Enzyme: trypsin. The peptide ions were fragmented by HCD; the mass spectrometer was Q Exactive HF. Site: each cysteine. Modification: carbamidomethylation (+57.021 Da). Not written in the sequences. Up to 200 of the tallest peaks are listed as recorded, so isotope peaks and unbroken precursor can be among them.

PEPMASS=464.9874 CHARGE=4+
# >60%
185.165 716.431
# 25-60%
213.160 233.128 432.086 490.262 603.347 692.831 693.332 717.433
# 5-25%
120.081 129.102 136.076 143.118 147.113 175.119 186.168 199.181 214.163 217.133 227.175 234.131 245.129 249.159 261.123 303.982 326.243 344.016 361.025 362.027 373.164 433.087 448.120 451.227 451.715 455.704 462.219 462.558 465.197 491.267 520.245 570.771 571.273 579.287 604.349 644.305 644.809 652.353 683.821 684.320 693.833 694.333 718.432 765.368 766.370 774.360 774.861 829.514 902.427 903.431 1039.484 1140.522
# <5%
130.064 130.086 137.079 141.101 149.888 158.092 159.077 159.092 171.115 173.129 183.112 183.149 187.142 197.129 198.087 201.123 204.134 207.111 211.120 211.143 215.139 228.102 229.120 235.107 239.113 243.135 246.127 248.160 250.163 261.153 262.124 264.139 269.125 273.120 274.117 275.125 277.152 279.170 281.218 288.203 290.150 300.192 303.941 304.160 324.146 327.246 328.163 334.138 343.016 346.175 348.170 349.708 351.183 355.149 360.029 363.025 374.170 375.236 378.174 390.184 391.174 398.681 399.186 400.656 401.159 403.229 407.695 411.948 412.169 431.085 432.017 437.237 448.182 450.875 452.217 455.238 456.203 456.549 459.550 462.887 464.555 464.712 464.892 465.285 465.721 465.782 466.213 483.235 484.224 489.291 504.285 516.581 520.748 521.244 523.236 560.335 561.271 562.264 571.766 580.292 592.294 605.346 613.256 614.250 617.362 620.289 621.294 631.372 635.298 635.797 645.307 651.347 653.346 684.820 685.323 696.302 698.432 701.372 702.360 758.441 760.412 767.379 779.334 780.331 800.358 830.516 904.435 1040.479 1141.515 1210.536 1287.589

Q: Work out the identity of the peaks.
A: 175.119: y1 +R; 304.160: y2 +E; 451.227: y3 +F; 579.287: y4 +Q; 290.150: y4^2+; 765.368: y5 +W; 902.427: y6 +H; 451.715: y6^2+; 1039.484: y7 +H; 520.245: y7^2+; 1140.522: y8 +T; 570.771: y8^2+; 1287.589: y9 +F; 644.305: y9^2+; 692.831: y10^2+ +P; 462.219: y10^3+; 774.360: y11^2+ +Y; 516.581: y11^3+; 411.948: y12^4+ +P; 213.160: b2 +VL; 158.092: y1-NH3; 562.264: y4-NH3; 635.298: y9-H2O^2+; 635.797: y9-NH3^2+; 683.821: y10-H2O^2+; 684.320: y10-NH3^2+; 185.165: a2; 183.149: internal LP-CO; 211.120: internal TH-CO; 211.143: internal LP; 217.133: internal PF-CO; 233.128: internal PY-CO; 239.113: internal TH; 245.129: internal PF; 261.123: internal PY; 275.125: internal HH; 324.146: internal HW; 328.163: internal PFT-H2O; 346.175: internal PFT; 483.235: internal PFTH; 620.289: internal PFTHH; 120.081: imm. F; 136.076: imm. Y; 159.092: imm. W; 137.079: imm. Y M+1; 186.168: a2 M+1; 214.163: b2 M+1; 234.131: internal PY-CO M+1; 262.124: internal PY M+1; 452.217: y6^2+ M+1; 520.748: y7^2+ M+1; 571.273: y8^2+ M+1; 580.292: y4 M+1; 621.294: internal PFTHH M+1; 644.809: y9^2+ M+1; 645.307: y9^2+ M+2; 684.820: y10-NH3^2+ M+1; 685.323: y10-NH3^2+ M+2; 693.332: y10^2+ M+1; 693.833: y10^2+ M+2; 694.333: y10^2+ M+3; 766.370: y5 M+1; 767.379: y5 M+2; 774.861: y11^2+ M+1; 903.431: y6 M+1; 904.435: y6 M+2; 1040.479: y7 M+1

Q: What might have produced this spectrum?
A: VLPYPFTHHWQFER
Certainty: very high
Runners-up: none in contention
Looks chimeric with: VIILSLDR [z=2] - 326.243: b3; 403.229: y3; 490.262: y4; 603.347: y5; 716.431: y6; 829.514: y7